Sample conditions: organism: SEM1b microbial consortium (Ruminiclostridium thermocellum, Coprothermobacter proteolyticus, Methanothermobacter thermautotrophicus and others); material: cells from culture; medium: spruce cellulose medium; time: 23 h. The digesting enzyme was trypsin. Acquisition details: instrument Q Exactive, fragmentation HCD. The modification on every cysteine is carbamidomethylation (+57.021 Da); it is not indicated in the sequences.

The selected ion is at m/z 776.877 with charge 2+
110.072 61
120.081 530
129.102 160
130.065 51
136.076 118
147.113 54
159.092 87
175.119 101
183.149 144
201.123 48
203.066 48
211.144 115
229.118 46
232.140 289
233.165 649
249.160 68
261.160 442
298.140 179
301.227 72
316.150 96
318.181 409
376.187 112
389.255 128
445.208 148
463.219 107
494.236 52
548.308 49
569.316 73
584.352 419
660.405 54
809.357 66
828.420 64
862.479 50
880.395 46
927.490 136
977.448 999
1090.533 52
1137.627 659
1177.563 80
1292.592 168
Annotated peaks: {"175.119": "y(1) +R", "232.140": "y(2) +G", "494.236": "y(4) +FD", "809.357": "y(6) +WE", "880.395": "y(7) +A", "977.448": "y(8) +P", "1090.533": "y(9) +L", "1177.563": "y(10) +S", "1292.592": "y(11) +D", "261.160": "b(2) +FI", "376.187": "b(3) +D", "463.219": "b(4) +S", "445.208": "b(4)-H2O", "233.165": "a(2)", "183.149": "LP-CO internal", "201.123": "SL internal", "203.066": "DS internal", "211.144": "LP internal", "229.118": "ID internal", "298.140": "IDS-H2O internal", "316.150": "IDS internal", "120.081": "Imm-F", "159.092": "Imm-W"}
Peptide candidates:
1) FIDSLPAWEFDGR (secure)
PTMs: none
Formula: C73H101N17O21
Matched intensity: 64%
Bonds covered: 9 of 12
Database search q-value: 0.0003
Protein: AAA+ ATPase domain-containing protein (Cthe_0284, A3DC44)
Location: 138-150
Residues whose order the peaks leave open: F1-I2, W8-E9, F10-D11
Apparently also in the isolation window: LFGVPIVEDPQLAR (2+, m/z 777.44): b(3) 318.181, y(5) 584.352, y(7) 828.420, y(8) 927.490, y(10) 1137.627